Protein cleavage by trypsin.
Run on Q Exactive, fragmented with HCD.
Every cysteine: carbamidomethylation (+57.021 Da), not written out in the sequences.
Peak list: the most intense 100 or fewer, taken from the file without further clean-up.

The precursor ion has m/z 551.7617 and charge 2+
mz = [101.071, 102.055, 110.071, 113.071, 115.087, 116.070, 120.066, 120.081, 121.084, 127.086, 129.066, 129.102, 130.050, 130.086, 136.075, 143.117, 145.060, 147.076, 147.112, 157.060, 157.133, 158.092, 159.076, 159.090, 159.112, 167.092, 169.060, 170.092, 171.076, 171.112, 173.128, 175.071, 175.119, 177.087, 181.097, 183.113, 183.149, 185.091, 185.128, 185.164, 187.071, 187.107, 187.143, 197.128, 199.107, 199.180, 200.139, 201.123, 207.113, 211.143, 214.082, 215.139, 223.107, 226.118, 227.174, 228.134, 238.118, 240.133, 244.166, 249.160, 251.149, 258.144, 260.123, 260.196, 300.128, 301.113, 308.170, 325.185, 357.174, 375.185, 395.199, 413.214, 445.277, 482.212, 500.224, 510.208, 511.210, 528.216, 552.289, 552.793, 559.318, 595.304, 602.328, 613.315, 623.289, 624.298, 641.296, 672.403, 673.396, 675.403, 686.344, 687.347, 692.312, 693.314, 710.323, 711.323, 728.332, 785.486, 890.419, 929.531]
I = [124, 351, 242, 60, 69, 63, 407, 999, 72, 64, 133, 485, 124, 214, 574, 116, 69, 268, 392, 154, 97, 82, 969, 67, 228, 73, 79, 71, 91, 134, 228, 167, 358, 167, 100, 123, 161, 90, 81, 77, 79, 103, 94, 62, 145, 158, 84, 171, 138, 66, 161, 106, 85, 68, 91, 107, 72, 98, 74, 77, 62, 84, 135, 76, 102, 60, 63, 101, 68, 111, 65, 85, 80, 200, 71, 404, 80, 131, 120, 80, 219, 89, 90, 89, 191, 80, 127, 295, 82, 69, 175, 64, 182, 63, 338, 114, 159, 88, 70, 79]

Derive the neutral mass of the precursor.
From (m/z − 1.00728) × 2 we get 1101.509 Da.

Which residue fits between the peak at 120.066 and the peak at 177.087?
The separation is 57.021, consistent with glycine (G) at residue mass 57.021.

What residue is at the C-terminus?
Threonine (T).

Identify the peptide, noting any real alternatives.
EGFGHLSPTGT - 99%

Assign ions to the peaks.
102.055 is a1; 110.071 is imm(H); 120.066 is y1; 120.081 is imm(F); 121.084 is imm(F) iso1; 159.076 is a2; 169.060 is b2-H2O; 177.087 is y2; 187.071 is b2; 260.123 is y3-H2O; 308.170 is GHL internal; 357.174 is y4-H2O; 375.185 is y4; 395.199 is GHLS internal; 500.224 is a5; 510.208 is b5-H2O; 511.210 is b5-H2O iso1; 528.216 is b5; 623.289 is b6-H2O; 641.296 is b6; 710.323 is b7-H2O; 711.323 is b7-H2O iso1; 728.332 is b7